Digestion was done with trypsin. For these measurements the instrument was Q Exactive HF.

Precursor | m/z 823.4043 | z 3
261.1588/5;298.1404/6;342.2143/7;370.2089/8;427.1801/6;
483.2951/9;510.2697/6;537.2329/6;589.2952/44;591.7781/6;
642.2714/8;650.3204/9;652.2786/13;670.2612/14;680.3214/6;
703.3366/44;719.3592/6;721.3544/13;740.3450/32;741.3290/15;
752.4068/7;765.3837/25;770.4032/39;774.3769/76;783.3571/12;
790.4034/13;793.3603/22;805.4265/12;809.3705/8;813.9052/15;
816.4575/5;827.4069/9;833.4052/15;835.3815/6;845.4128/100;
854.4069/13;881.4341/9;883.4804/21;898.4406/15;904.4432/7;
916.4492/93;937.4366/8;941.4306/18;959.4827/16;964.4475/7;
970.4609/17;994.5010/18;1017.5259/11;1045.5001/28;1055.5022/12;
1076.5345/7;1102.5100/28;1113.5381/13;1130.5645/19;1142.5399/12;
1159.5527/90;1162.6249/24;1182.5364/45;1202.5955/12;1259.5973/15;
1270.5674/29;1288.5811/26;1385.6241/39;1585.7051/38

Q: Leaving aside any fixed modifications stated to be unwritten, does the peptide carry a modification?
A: Negative.

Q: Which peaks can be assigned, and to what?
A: 589.2952 y5 | 703.3366 y6 +N | 774.3769 y7 +A | 845.4128 y8 +A | 916.4492 y9 +A | 1045.5001 y10 +E | 1102.5100 y11 +G | 1159.5527 y12 +G | 1288.5811 y13 +E | 1585.7051 y16 +PAE | 793.3603 y16++ | 370.2089 b5 | 483.2951 b6 +I | 770.4032 b9 +SAE | 883.4804 b10 +I | 827.4069 y8-H2O | 898.4406 y9-H2O | 1270.5674 y13-H2O | 941.4306 y19-NH3++ | 752.4068 b9-H2O | 1162.6249 b13-H2O | 342.2143 a5 | 298.1404 internal PAE | 427.1801 internal PAEE

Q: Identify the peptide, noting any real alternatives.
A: AAAGVISAEIPAEEGGEAAANPTSER
Confidence: secure

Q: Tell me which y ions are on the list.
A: y5, y6, y7, y8, y9, y10, y11, y12, y13 and y16.

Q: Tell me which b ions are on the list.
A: b5, b6, b9 and b10.

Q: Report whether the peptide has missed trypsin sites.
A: None were missed.